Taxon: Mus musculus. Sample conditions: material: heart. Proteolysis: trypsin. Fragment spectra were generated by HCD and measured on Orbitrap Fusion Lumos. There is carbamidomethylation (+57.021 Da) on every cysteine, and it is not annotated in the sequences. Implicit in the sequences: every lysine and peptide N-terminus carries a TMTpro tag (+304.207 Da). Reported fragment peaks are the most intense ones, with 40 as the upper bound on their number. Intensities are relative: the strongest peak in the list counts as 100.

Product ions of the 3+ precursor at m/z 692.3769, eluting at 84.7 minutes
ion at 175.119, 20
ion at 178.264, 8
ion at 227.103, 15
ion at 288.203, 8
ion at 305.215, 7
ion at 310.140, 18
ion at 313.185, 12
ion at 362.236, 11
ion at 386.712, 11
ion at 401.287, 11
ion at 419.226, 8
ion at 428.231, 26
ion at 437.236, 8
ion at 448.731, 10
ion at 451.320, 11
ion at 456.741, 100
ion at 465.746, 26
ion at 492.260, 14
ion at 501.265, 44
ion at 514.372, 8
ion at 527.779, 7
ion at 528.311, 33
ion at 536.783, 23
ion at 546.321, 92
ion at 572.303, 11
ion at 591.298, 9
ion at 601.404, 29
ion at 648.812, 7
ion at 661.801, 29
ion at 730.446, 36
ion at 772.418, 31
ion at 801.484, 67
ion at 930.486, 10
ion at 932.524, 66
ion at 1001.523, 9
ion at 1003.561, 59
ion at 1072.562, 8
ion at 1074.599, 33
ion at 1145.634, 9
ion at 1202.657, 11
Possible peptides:
* GPSPETGAAAMAESIIIR [very high, 99%]
PTMs: only the fixed ones
Elemental formula: C83[13C]7H152N22[15N]2O29S
Precursor mass error: +1.7 ppm
Share of listed intensity explained: 60%
Backbone bonds with an ion: 15 of 17
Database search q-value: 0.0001
Protein match: Nuclear protein localization protein 4 homolog (Nploc4, A0A991EQV5)
Organism: Mus musculus
Assigned peaks:
175.119 → y1
227.103 → int. PE
288.203 → y2
305.215 → cleaved tag
362.236 → b1
401.287 → y3
514.372 → y4
528.311 → b3-H2O
546.321 → b3
601.404 → y5
730.446 → y6
772.418 → b5
801.484 → y7
930.486 → b7
932.524 → y8
1001.523 → b8
1003.561 → y9
1072.562 → b9
1074.599 → y10
1145.634 → y11
1202.657 → y12